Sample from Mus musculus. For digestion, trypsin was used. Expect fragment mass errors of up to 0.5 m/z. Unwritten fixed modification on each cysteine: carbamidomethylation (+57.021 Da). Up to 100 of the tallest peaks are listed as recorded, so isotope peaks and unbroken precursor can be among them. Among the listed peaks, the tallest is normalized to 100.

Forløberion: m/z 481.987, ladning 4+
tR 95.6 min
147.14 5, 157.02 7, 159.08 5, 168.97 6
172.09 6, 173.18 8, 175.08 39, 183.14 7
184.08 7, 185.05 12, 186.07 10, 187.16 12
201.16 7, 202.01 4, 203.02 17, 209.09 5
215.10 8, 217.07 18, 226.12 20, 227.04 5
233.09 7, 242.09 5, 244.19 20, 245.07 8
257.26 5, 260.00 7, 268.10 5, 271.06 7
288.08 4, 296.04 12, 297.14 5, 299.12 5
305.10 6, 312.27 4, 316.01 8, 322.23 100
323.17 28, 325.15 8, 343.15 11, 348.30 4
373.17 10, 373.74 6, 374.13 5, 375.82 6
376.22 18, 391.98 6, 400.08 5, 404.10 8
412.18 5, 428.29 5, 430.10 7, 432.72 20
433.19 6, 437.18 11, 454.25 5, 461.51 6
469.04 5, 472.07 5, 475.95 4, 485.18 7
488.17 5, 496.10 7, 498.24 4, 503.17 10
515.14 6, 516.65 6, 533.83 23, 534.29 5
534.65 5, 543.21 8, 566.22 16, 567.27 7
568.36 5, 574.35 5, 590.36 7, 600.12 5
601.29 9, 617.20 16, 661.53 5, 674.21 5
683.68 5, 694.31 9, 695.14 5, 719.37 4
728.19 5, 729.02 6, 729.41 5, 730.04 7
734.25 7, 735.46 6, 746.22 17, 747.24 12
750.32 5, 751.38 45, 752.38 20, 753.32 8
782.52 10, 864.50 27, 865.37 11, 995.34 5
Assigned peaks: 175.08 -> y1, 322.23 -> y2, 437.18 -> y3, 566.22 -> y4, 694.31 -> y5, 751.38 -> y6, 376.22 -> y6^2, 864.50 -> y7, 432.72 -> y7^2, 498.24 -> y8^2, 533.83 -> y9^2, 590.36 -> y10^2, 244.19 -> b2, 343.15 -> b3, 503.17 -> b4, 617.20 -> b5, 746.22 -> b6, 226.12 -> b2-H2O, 325.15 -> b3-H2O, 485.18 -> b4-H2O, 567.27 -> y4 iso1, 695.14 -> y5 iso1, 752.38 -> y6 iso1, 865.37 -> y7 iso1
Putative peptide: DKVCNELAMLGKEDFR
Match confidence: 99%
Calculated monoisotopic mass: 1923.9183 Da | Share of listed intensity explained: 47% | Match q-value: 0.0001 | Precursor neutral mass: 1923.919 Da | Residues the ladder does not order: D1-K2